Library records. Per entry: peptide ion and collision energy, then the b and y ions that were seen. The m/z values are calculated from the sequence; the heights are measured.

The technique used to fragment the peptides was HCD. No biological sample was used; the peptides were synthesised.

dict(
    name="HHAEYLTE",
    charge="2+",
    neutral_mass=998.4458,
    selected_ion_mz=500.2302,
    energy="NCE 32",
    ions={148.06: (76, "y1"), 238.11: (3, "b4++"), 249.11: (91, "y2"), 275.13: (62, "b2"), 319.64: (8, "b5++"), 346.16: (9, "b3"), 376.18: (4, "b6++"), 426.70: (8, "b7++"), 475.20: (43, "b4"), 638.27: (100, "b5"), 751.35: (51, "b6"), 852.40: (3, "b7")}
)

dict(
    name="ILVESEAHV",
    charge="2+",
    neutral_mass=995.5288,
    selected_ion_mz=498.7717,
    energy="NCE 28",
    ions={227.18: (57, "b2"), 255.15: (17, "y2"), 326.18: (7, "y3"), 326.24: (4, "b3"), 385.69: (6, "y7++"), 442.23: (2, "y8++"), 455.22: (2, "y4"), 542.26: (22, "y5"), 671.30: (41, "y6"), 770.37: (100, "y7"), 883.45: (19, "y8")}
)

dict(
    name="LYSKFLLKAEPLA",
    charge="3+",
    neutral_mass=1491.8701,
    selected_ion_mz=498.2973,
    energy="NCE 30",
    ions={203.14: (12, "y2"), 277.15: (49, "b2"), 300.19: (14, "y3"), 320.18: (1, "b5++"), 364.19: (11, "b3"), 429.23: (1, "y4"), 433.26: (2, "b7++"), 492.28: (6, "b4"), 497.31: (2, "b8++"), 532.83: (7, "b9++"), 565.35: (3, "y10++"), 597.35: (70, "b10++"), 608.87: (6, "y11++"), 628.37: (8, "y6"), 639.35: (15, "b5"), 645.88: (100, "b11++"), 690.40: (8, "y12++"), 702.42: (18, "b12++"), 741.45: (7, "y7"), 752.43: (22, "b6"), 854.53: (4, "y8"), 865.52: (22, "b7"), 993.61: (4, "b8"), 1001.60: (5, "y9"), 1064.65: (2, "b9"), 1193.69: (5, "b10"), 1290.75: (2, "b11")}
)

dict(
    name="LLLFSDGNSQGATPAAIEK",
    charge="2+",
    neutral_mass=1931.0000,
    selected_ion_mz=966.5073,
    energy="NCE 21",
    ions={147.11: (9, "y1"), 227.18: (19, "b2"), 276.16: (30, "y2"), 340.26: (28, "b3"), 389.24: (24, "y3"), 460.28: (17, "y4"), 487.33: (13, "b4"), 531.31: (2, "y5"), 574.36: (6, "b5"), 628.37: (100, "y6"), 689.39: (11, "b6"), 723.35: (6, "y15++"), 729.41: (39, "y7"), 746.41: (4, "b7"), 796.88: (31, "y16++"), 800.45: (9, "y8"), 853.42: (37, "y17++"), 857.47: (39, "y9"), 860.45: (9, "b8"), 909.97: (4, "y18++"), 947.48: (7, "b9"), 985.53: (15, "y10"), 1072.56: (22, "y11"), 1075.54: (13, "b10"), 1132.56: (4, "b11"), 1186.61: (13, "y12"), 1203.60: (15, "b12"), 1243.63: (20, "y13"), 1304.65: (30, "b13"), 1358.65: (17, "y14"), 1445.69: (28, "y15"), 1472.74: (4, "b15"), 1543.78: (6, "b16"), 1592.76: (11, "y16"), 1656.86: (7, "b17"), 1705.84: (2, "y17")}
)

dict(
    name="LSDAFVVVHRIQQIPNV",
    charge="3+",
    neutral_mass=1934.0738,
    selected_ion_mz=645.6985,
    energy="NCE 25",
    ions={201.12: (36, "b2"), 316.15: (27, "b3"), 387.19: (18, "b4"), 552.82: (18, "y9++"), 602.35: (18, "y10++"), 651.89: (55, "y11++"), 701.42: (82, "y12++"), 774.95: (82, "y13++"), 810.47: (36, "y14++"), 867.99: (100, "y15++"), 911.50: (64, "y16++")}
)

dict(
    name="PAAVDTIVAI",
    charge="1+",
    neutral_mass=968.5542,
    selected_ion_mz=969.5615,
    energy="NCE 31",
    ions={169.10: (19, "b2"), 240.13: (80, "b3"), 339.20: (76, "b4"), 454.23: (100, "b5"), 555.28: (83, "b6"), 668.36: (60, "b7"), 767.43: (37, "b8"), 838.47: (13, "b9")}
)

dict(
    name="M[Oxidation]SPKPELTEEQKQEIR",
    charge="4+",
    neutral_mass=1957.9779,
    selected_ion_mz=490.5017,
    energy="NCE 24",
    ions={175.12: (4, "y1"), 235.07: (25, "b2"), 273.16: (4, "y4++"), 288.20: (21, "y2"), 337.20: (4, "y5++"), 387.54: (15, "y9+++"), 400.20: (4, "b7++"), 401.23: (17, "y6++"), 417.25: (8, "y3"), 425.23: (4, "y10+++"), 450.73: (2, "b8++"), 465.75: (19, "y7++"), 500.59: (15, "y12+++"), 515.25: (2, "b9++"), 530.28: (40, "y8++"), 543.29: (10, "y13+++"), 545.30: (17, "y4"), 575.64: (100, "y14+++"), 579.77: (2, "b10++"), 580.80: (75, "y9++"), 604.65: (48, "y15+++"), 637.34: (15, "y10++"), 673.40: (4, "y5"), 686.32: (4, "b6"), 701.86: (4, "y11++"), 750.39: (65, "y12++"), 799.40: (2, "b7")}
)

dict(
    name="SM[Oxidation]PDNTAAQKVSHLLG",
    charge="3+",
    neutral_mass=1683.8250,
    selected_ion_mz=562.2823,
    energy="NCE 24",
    ions={189.12: (2, "y2"), 235.07: (24, "b2"), 562.82: (5, "y11++"), 619.85: (2, "y12++"), 677.36: (1, "y13++"), 692.32: (1, "b13++"), 725.89: (100, "y14++"), 748.86: (1, "b14++")}
)